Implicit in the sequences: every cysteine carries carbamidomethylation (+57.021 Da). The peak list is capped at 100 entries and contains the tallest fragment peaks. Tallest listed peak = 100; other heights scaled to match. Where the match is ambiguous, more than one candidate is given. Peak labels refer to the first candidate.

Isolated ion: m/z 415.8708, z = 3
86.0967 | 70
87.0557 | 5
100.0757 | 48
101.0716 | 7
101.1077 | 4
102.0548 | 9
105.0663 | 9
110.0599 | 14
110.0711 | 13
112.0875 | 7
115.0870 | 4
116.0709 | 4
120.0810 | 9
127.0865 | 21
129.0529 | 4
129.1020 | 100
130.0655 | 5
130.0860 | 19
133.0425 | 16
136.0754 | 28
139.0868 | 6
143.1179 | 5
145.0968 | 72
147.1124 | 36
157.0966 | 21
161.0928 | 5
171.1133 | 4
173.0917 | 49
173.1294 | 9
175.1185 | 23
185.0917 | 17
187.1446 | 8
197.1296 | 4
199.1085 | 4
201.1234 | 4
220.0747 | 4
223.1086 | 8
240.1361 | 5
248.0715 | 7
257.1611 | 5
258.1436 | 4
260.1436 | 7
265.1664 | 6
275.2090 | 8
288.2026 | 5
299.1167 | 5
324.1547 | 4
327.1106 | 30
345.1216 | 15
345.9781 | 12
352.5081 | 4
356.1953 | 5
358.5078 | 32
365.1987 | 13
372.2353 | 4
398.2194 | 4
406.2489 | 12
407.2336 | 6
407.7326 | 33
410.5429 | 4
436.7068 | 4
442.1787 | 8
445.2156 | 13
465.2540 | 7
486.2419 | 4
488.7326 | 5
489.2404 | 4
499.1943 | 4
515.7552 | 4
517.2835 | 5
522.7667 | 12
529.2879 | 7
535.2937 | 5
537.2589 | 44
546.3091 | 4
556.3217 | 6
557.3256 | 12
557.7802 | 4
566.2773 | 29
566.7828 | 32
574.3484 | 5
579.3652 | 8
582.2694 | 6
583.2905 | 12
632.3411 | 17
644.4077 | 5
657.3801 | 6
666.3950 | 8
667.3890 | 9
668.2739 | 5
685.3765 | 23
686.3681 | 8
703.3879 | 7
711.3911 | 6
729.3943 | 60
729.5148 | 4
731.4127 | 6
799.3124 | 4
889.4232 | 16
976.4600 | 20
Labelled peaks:
147.1124,y1 +K
275.2090,y2 +K
406.2489,y3 +M
535.2937,y4 +E
632.3411,y5 +P
729.3943,y6 +P
365.1987,y6(2+)
889.4232,y7 +C
445.2156,y7(2+)
976.4600,y8 +S
488.7326,y8(2+)
537.2589,y9(2+) +P
358.5078,y9(3+)
173.0917,b2 +AT
129.1020,y1-H2O
130.0860,y1-NH3
517.2835,y4-H2O
711.3911,y6-H2O
356.1953,y6-H2O(2+)
436.7068,y7-NH3(2+)
499.1943,b5-H2O
145.0968,a2
324.1547,int PPE
327.1106,int PSC-H2O
345.1216,int PSC
583.2905,int PPEMK
668.2739,int PSCPPE
101.1077,K immonium
102.0548,E immonium
133.0425,C(cam) immonium
Peptide call: ATPSCPPEMKK
Probability: 99%
Mods: only the fixed ones | Monoisotopic mass: 1244.5893 Da | Mass error: +1.0 ppm | Matched intensity: 47% | Protein match: Transmembrane protein 214 (TMEM214, Q6NUQ4) | Neutral mass: 1244.591 Da | Order taken from the database: A1-T2

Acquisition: Species in the dataset: Homo sapiens and Mus musculus. Proteolysis: trypsin. Instrument used: Q Exactive.